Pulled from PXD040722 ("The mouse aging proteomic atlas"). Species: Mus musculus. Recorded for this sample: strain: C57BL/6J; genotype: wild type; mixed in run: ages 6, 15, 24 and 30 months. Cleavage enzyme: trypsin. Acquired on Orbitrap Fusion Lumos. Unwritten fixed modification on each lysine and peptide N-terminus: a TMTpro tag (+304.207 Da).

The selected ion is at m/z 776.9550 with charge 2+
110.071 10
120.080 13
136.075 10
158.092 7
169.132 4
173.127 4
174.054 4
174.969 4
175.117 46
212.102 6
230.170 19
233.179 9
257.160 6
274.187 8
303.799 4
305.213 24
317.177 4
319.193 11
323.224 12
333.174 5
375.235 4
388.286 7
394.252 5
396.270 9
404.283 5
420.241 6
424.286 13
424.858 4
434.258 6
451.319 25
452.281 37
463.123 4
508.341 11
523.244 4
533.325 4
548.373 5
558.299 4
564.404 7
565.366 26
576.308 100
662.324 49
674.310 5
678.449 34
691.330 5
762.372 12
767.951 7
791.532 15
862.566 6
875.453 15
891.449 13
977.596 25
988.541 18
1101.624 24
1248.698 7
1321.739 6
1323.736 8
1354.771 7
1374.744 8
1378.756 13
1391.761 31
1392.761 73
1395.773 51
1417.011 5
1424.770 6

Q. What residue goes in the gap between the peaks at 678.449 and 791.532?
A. That is a gap of 113.083, so it matches leucine or isoleucine (L/I) (residue mass 113.084).

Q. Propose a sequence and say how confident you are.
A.
1. FLLLADSNTVR 0.99

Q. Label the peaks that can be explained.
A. 120.080: imm. F; 158.092: y1-NH3; 175.117: y1; 257.160: y2-NH3; 274.187: y2; 305.213: whole tag; 375.235: y3; 424.286: a1; 452.281: b1; 558.299: y5-H2O; 565.366: b2; 576.308: y5; 674.310: y6-NH3; 678.449: b3; 691.330: y6; 762.372: y7; 767.951: p-H2O++; 791.532: b4; 862.566: b5; 875.453: y8; 977.596: b6; 988.541: y9; 1101.624: y10